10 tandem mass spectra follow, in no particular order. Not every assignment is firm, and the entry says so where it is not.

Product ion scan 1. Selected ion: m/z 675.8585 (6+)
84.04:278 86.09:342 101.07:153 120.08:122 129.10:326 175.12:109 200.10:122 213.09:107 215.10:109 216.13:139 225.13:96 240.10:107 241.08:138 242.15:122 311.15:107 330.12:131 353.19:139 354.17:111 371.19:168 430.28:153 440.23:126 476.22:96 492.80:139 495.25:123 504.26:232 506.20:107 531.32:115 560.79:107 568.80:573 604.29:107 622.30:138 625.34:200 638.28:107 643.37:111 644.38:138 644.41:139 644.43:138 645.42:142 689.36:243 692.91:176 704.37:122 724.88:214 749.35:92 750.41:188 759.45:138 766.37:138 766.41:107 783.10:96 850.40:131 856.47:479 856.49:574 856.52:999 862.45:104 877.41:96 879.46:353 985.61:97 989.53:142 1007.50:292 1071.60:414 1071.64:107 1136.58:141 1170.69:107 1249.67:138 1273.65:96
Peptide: unknown

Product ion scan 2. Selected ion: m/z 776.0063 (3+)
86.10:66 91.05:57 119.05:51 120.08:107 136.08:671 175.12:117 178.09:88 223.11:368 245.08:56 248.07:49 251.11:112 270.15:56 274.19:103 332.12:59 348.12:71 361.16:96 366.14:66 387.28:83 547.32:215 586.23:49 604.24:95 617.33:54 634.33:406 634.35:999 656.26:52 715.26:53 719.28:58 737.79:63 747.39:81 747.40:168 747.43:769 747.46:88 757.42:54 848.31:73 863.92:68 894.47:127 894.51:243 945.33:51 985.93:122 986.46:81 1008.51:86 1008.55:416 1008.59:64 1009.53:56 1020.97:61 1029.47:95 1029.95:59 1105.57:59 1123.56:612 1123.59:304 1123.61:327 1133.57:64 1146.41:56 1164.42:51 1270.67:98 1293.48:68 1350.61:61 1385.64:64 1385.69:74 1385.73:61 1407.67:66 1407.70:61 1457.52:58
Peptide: not identified

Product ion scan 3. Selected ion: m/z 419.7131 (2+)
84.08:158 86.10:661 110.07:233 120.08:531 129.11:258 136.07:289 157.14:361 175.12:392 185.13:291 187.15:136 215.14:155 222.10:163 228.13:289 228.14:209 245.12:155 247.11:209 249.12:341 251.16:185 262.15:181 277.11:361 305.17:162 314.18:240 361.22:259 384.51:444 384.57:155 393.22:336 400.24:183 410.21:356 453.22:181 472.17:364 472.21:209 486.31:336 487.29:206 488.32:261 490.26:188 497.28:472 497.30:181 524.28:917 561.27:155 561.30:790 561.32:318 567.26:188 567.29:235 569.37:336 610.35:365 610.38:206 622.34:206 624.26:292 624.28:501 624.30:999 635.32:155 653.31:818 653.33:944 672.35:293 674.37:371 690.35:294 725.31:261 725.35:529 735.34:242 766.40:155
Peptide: unknown

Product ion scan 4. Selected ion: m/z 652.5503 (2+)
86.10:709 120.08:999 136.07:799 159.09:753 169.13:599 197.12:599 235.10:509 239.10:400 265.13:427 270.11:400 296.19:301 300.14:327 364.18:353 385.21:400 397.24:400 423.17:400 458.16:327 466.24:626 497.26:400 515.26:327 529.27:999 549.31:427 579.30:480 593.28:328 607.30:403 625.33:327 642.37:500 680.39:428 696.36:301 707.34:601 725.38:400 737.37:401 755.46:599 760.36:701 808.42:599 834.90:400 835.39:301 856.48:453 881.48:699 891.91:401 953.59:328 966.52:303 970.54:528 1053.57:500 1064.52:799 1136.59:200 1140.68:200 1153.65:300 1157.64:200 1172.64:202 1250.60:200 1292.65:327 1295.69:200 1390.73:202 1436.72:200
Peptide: none found

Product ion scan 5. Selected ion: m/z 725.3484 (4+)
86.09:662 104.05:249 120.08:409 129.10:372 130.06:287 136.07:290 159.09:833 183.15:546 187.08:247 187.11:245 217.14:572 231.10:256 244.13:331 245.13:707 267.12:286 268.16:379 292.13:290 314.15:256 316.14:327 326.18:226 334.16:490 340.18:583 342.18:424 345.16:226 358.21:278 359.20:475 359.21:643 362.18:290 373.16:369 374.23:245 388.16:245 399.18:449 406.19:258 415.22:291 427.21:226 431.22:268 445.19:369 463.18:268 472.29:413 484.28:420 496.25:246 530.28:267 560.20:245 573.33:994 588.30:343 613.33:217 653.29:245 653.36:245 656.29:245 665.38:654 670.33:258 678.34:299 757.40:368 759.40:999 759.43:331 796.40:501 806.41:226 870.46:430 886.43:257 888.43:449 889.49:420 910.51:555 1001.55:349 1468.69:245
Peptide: no peptide assigned

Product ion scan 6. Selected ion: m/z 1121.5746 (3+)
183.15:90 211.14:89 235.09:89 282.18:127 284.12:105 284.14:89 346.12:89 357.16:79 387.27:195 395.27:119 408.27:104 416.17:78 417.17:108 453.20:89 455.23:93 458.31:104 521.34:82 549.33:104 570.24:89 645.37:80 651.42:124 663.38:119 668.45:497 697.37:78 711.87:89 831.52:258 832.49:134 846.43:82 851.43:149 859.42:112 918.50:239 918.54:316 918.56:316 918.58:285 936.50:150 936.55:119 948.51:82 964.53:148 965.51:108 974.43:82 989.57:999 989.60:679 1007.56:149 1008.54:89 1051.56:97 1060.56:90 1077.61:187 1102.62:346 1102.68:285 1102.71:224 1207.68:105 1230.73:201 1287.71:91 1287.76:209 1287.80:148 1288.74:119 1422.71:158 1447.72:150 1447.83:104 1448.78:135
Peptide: unidentified

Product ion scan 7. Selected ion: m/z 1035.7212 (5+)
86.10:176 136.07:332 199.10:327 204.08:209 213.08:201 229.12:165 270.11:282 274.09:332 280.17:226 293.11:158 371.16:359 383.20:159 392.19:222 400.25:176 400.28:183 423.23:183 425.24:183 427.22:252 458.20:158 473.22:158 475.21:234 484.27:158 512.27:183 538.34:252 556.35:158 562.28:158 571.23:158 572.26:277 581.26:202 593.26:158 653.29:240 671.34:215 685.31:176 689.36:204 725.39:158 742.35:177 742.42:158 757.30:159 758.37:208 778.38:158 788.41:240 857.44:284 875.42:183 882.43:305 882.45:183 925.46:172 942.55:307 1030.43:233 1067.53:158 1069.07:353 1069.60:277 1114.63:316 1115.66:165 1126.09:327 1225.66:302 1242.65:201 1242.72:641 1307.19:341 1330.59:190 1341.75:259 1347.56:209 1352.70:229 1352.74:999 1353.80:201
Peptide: unidentified

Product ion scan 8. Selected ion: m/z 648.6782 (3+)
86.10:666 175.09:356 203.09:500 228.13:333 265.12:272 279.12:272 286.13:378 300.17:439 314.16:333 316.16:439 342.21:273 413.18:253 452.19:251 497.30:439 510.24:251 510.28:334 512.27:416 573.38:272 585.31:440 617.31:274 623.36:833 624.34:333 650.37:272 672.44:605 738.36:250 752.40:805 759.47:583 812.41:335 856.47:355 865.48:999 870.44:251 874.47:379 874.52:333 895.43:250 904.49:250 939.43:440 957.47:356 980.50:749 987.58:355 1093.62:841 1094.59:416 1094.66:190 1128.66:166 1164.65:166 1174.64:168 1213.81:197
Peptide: unidentified

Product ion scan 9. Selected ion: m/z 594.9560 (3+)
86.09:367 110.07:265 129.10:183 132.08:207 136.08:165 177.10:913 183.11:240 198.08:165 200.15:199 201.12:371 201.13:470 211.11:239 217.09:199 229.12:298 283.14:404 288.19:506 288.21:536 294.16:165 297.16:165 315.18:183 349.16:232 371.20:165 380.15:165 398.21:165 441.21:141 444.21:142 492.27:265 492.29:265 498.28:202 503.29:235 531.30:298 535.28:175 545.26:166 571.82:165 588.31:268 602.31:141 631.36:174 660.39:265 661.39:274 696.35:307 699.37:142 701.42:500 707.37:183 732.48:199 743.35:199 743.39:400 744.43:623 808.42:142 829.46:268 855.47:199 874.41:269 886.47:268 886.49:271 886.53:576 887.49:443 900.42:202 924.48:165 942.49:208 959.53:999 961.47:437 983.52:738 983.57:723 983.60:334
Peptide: no confident match

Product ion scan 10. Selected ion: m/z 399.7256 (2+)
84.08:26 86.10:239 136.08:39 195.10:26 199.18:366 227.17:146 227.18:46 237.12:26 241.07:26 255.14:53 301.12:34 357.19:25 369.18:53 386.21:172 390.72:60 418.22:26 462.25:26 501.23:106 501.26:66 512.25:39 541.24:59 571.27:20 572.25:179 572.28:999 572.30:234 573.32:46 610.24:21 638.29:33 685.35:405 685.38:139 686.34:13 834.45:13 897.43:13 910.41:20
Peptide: ILADNPR
Estimated probability: 0.80
Matched peaks: {"86.10": "imm. L/I", "199.18": "a2", "227.17": "b2", "369.18": "y3-NH3", "386.21": "y3", "390.72": "precursor-H2O^2+", "501.23": "y4", "572.28": "y5", "685.35": "y6"}

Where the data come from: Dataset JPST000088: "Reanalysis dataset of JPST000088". Organism: Homo sapiens. Protein digestion was performed with trypsin. Data acquired on TripleTOF 5600.